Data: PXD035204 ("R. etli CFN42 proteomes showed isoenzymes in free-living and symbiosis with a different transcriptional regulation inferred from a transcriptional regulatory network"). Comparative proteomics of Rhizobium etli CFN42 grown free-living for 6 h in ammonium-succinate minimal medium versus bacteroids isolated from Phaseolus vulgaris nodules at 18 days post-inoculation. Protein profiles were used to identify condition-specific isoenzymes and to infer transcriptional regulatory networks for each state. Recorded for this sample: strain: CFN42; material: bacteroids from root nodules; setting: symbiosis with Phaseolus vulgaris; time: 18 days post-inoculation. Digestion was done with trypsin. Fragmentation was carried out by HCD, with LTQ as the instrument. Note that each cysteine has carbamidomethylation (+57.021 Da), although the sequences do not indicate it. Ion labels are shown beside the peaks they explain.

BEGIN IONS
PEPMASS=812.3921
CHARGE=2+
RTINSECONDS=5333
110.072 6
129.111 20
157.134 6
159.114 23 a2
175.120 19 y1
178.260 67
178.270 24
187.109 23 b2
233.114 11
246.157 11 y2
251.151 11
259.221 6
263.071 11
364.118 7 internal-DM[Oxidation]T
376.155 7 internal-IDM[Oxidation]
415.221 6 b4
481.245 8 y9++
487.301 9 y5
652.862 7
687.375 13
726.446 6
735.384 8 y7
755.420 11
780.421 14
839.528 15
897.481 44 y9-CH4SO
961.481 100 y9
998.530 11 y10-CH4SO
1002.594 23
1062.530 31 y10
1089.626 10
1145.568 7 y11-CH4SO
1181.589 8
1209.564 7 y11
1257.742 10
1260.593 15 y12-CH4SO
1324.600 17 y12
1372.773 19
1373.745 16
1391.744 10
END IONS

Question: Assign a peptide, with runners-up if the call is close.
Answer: SVIDM[Oxidation]TPETM[Oxidation]GALAR
Reliability: 0.99
Alternative assignments: -

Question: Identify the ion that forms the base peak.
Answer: The identity of the m/z 961.481 peak is y9: the last 9 residues (PETMGALAR), charge 1+.

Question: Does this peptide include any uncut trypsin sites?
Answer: Count: 0.

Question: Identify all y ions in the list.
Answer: y1, y2, y5, y7, y9, y10, y11 and y12.

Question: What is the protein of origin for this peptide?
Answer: 4-hydroxy-tetrahydrodipicolinate synthase (dapAch2, Q2KAF2), residues 139 to 153.